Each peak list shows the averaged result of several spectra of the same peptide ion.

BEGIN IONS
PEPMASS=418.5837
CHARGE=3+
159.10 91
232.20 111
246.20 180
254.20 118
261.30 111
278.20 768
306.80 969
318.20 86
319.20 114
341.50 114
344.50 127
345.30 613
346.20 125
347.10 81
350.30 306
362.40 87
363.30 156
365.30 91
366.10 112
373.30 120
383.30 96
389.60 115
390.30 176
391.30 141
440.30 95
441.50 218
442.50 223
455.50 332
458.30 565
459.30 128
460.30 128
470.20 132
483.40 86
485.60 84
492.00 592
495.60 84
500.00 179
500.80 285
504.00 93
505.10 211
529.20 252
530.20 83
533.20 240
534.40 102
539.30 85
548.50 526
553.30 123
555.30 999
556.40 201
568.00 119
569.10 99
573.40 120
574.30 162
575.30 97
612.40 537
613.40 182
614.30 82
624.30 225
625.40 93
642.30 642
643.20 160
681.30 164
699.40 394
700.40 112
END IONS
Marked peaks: 246.20 [y2], 254.20 [b3-18], 278.20 [y5^2], 306.80 [y6^2], 345.30 [y3], 350.30 [b7^2], 363.30 [y7^2], 440.30 [y4-18 or b4-18], 455.50 [b9^2], 458.30 [y4 or b4], 492.00 [y9^2], 505.10 [b10^2], 529.20 [b5], 530.20 [b5 M+1], 548.50 [y10^2], 555.30 [y5], 556.40 [y5 M+1], 612.40 [y6], 613.40 [y6 M+1], 642.30 [b6], 643.20 [b6 M+1], 699.40 [b7], 700.40 [b7 M+1]
Call: ASIWALGPLVAR
Estimated probability: 0.99
Could also be: none close
Mods: none | Share of listed intensity explained: 63% | Backbone bonds with an ion: 7 of 11 | Organism: Escherichia coli | Residues whose order the peaks leave open: A1-S2, W4-A5, P8-L9, A11-R12

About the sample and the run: Sample from Escherichia coli. Fragmentation type: CID. Fragments were measured at unit resolution, so match them within 0.5 m/z.